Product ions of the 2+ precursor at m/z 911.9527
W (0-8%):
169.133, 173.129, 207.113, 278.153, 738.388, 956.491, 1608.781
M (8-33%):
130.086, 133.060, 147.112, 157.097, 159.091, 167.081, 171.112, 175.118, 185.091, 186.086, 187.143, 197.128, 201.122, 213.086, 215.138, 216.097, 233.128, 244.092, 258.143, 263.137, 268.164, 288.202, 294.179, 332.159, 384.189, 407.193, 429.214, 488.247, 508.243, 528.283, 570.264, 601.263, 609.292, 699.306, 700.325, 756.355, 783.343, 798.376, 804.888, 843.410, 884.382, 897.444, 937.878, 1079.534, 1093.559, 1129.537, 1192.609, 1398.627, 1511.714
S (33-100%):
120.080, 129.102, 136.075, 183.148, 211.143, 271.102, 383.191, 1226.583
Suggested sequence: LTPIGDPTMVVEWLHD, probability 99%
Precursor error: -3.4 ppm | Matched intensity: 41% | Observed mass: 1821.891 Da | Order not shown by the fragments: L1-T2, G5-D6, T8-M9, H15-D16
Peaks accounted for: Imm-W 159.091, a2 187.143, b2-H2O 197.128, b2 215.138, int. PIG 268.164, y2 271.102, b3-H2O 294.179, int. PIGD 383.191, y3 384.189, int. EWL 429.214, int. VEWL 528.283, y4 570.264, y5 699.306, y13++ 756.355, y6 798.376, y14++ 804.888, y7 897.444, y9 1129.537, y10 1226.583, y12 1398.627, y13 1511.714, y14 1608.781

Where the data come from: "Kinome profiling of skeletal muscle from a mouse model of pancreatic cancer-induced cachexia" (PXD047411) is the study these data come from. Source organism: Mus musculus. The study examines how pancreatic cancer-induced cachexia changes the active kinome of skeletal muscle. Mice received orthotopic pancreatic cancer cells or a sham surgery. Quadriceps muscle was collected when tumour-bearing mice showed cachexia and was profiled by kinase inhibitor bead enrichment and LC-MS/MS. Sample details: strain: C57BL/6J; material: quadriceps muscle; extract: multiplexed kinase inhibitor bead enrichment. Digestion enzyme: trypsin. Recorded with HCD fragmentation (instrument: Q Exactive HF).